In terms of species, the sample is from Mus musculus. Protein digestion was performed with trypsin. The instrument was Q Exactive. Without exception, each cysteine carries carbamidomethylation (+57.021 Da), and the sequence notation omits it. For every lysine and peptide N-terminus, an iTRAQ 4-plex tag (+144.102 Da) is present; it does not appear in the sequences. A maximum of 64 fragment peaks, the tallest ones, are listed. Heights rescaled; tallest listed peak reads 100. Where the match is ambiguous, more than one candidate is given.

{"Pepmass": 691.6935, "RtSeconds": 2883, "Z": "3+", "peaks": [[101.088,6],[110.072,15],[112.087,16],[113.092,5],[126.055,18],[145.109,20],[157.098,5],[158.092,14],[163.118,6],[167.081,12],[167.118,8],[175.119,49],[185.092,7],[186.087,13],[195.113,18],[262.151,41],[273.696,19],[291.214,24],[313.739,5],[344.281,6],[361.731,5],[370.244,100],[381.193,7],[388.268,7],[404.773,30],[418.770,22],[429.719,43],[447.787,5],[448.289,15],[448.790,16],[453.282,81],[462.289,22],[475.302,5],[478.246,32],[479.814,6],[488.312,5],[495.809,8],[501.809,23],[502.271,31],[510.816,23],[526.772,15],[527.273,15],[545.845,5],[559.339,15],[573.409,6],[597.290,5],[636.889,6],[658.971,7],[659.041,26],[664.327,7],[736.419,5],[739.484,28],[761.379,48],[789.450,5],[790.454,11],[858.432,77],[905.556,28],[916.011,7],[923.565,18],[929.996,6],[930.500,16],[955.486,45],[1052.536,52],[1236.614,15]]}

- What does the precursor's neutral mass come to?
  2072.059 Da, obtained as 3 × (m/z − 1.00728).

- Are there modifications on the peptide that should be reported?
  Yes. To be listed: phosphorylation on S4.

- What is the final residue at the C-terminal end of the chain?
  R = arginine.

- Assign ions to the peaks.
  [(175.119, "y1"), (262.151, "y2"), (664.327, "y6"), (761.379, "y7"), (381.193, "y7++"), (858.432, "y8"), (429.719, "y8++"), (955.486, "y9"), (478.246, "y9++"), (1052.536, "y10"), (526.772, "y10++"), (1236.614, "y12"), (573.409, "b2"), (158.092, "y1-NH3"), (739.484, "b4-H3PO4"), (370.244, "b4-H3PO4++"), (418.770, "b5-H3PO4++"), (923.565, "b6-H3PO4"), (462.289, "b6-H3PO4++"), (502.271, "b6-H2O++"), (510.816, "b7-H3PO4++"), (559.339, "b8-H3PO4++"), (659.041, "precursor-H3PO4+++"), (157.098, "int. PS-CO"), (167.081, "int. PS-H2O"), (167.118, "int. PP-CO"), (185.092, "int. PS"), (195.113, "int. PP"), (597.290, "int. PPTATE"), (112.087, "imm(R-NH3)"), (145.109, "whole tag"), (527.273, "y10++ isotope")]

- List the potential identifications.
    RKPS[Phospho]PSPPPPTATESR (secure, 99%)

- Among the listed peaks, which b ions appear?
  b2.